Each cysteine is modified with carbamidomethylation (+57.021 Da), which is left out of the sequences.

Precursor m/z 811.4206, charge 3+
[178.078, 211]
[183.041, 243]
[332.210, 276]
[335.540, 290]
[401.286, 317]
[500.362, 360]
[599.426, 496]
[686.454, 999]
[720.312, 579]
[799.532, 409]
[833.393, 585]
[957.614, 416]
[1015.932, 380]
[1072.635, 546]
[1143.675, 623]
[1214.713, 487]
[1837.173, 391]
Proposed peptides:
#1 AMM[Oxidation]EQILQDAAAADSALSVVLLR (60%)
#2 AM[Oxidation]MEQILQDAAAADSALSVVLLR (40%)
Precursor neutral mass: 2431.240 Da
Assignments (best match):
[178.078, 211] <?>
[183.041, 243] <?>
[332.210, 276] <?>
[335.540, 290] <?>
[401.286, 317] <y3>
[500.362, 360] <y4>
[599.426, 496] <y5>
[686.454, 999] <y6>
[720.312, 579] <b6>
[799.532, 409] <y7>
[833.393, 585] <b7>
[957.614, 416] <y9>
[1015.932, 380] <?>
[1072.635, 546] <y10>
[1143.675, 623] <y11>
[1214.713, 487] <y12>
[1837.173, 391] <?>

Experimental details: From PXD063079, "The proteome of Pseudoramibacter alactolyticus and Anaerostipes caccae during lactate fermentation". The study's record names Anaerostipes caccae and Pseudoramibacter alactolyticus. Sample conditions: material: cells; time: mid-exponential phase. Enzyme used for proteolysis: trypsin. Spectra from Q Exactive, fragmentation method HCD.